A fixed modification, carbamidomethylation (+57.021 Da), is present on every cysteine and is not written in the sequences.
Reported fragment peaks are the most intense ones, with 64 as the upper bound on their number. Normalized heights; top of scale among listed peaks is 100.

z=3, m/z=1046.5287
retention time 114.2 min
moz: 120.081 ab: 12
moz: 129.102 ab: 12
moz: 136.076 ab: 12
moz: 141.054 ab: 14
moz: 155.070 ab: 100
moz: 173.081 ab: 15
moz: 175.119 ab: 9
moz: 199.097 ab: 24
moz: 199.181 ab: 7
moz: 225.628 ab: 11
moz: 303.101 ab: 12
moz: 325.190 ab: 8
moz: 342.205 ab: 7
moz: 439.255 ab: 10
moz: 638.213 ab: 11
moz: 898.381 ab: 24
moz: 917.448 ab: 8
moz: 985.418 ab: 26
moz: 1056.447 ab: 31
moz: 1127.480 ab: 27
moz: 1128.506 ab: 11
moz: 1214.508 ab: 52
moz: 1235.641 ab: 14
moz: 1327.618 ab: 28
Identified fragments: y8 898.38 | y9 985.42 | y10 1056.45 | y11 1127.48 | y12 1214.51 | y13 1327.62 | y1-H2O 129.10 | internal-NPL 325.19 | imm F 120.08
Best match: FKNPLLQQLDSELNGLLSAASSEEDFSGK (confidence 60%)
Precursor neutral mass: 3136.564 Da

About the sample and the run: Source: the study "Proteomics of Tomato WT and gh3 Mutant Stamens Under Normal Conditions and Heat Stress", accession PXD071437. Material from Solanum lycopersicum was analysed. Sample conditions: strain: Micro-Tom; material: stamens from 10 mm floral buds. Enzymatic digestion was performed using trypsin. Instrument of acquisition: Q Exactive.